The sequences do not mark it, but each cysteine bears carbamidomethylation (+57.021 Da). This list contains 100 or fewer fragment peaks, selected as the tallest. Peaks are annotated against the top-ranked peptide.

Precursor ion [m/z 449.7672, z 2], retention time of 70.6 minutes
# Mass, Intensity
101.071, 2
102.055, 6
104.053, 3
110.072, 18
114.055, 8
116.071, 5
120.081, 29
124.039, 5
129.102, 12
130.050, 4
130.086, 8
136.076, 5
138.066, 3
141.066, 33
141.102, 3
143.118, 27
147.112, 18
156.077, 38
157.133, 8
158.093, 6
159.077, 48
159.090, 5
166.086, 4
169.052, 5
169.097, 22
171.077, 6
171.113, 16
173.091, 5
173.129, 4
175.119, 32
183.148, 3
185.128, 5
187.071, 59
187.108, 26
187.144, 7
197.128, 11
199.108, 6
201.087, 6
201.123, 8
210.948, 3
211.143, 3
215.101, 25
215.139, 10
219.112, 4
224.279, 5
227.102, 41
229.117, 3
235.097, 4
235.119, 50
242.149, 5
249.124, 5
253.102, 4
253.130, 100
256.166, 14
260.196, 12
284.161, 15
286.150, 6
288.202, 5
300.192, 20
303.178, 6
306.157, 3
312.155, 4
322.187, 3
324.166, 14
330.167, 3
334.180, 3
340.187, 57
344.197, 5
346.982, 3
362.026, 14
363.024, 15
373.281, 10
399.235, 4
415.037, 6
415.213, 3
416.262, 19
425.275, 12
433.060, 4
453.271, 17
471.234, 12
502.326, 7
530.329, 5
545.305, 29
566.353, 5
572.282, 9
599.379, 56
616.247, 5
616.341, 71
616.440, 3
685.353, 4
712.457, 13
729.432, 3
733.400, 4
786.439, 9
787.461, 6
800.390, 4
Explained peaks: imm(E) 102.055; y1-H2O 129.102; y1-NH3 130.086; y1 147.112; a2 159.077; b2 187.071; y2 260.196; y5²⁺ 300.192; y3 373.281; y4 502.326; y5 599.379; y6 712.457
Assignment: GELPEIIK
Certainty: 99%
Next best: n/a
Precursor mass error: +3.0 ppm
Bond coverage: 6 of 7
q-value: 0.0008
Protein match: PAS domain-containing protein (CHLRE_17g708000v5, A0A2K3CPE2)
Species: Chlamydomonas reinhardtii
Residues whose order the peaks leave open: G1-E2

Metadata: Taxon: Chlamydomonas reinhardtii. Conditions of this sample: strain: 21gr (CC-1690, mt+); genotype: wild type; material: cilia. Digest: trypsin. Acquisition: HCD on Q Exactive HF.